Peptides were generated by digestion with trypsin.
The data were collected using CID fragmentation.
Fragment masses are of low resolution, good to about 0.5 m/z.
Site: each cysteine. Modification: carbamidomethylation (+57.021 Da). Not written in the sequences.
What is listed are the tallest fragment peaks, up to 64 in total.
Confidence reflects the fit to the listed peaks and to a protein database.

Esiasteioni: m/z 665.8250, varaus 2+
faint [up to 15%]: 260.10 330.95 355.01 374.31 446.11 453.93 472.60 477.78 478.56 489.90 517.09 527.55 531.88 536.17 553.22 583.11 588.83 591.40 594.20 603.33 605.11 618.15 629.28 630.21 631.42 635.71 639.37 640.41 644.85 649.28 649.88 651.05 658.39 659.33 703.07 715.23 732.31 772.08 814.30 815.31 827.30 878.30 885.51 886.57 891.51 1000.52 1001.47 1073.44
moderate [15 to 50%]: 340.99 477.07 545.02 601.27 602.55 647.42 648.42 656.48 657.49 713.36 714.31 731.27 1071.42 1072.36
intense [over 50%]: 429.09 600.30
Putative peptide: MQADATLPEAQR
ID confidence: 99%
Mods: none
Elemental formula: C54H91N17O20S
Theoretical neutral mass: 1329.6347 Da
Mass error: +0.6 ppm
Bonds covered: 7 of 11
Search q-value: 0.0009
Neutral mass: 1329.635 Da
Peak identities: 600.30 (y5) | 429.09 (b4-NH3) | 601.27 (y5 13C) | 713.36 (y6) | 731.27 (b7) | 1071.42 (y10) | 814.30 (y7) | 732.31 (b7 13C) | 1000.52 (y9) | 885.51 (y8) | 618.15 (b6) | 260.10 (b2) | 517.09 (b5) | 815.31 (y7 13C) | 1001.47 (y9 13C) | 886.57 (y8 13C) | 446.11 (b4) | 330.95 (b3) | 374.31 (y3)